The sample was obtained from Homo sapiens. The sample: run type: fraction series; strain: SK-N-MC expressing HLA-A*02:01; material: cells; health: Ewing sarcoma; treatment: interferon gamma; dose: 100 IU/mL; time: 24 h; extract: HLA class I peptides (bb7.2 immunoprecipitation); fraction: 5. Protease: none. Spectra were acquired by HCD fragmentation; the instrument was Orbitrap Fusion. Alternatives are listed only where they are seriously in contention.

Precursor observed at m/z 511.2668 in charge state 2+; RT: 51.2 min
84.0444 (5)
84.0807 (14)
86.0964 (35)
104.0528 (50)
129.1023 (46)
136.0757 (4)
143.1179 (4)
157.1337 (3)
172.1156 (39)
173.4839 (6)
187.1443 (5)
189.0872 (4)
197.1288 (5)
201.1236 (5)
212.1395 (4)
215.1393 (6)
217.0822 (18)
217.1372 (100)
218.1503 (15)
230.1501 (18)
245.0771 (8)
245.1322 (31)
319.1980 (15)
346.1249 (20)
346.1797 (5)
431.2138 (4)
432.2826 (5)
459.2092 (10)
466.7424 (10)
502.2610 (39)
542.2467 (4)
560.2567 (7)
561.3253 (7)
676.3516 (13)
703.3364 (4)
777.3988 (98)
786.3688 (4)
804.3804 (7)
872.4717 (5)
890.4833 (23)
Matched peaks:
y2 218.1503
y3 319.1980
y4 432.2826
y5 561.3253
y6 676.3516
y7 777.3988
y8 890.4833
b2 245.1322
b3 346.1797
b6 703.3364
b7 804.3804
b8²⁺ 466.7424
y2-NH3 201.1236
y8-H2O 872.4717
b7-H2O 786.3688
a2 217.1372
precursor-H2O²⁺ 502.2610
int. LT-CO 187.1443
int. TD-CO 189.0872
int. LT-H2O 197.1288
int. TK-H2O 212.1395
int. LT 215.1393
int. TD 217.0822
int. TK 230.1501
int. DE 245.0771
int. TDE 346.1249
int. LTDE 459.2092
E-H2O immonium 84.0444
K-NH3 immonium 84.0807
L/I immonium 86.0964
M immonium 104.0528
Call: MLTDEITKA
Estimated confidence: near certain
Mods: none
Precursor neutral mass: 1020.519 Da
Order taken from the database: none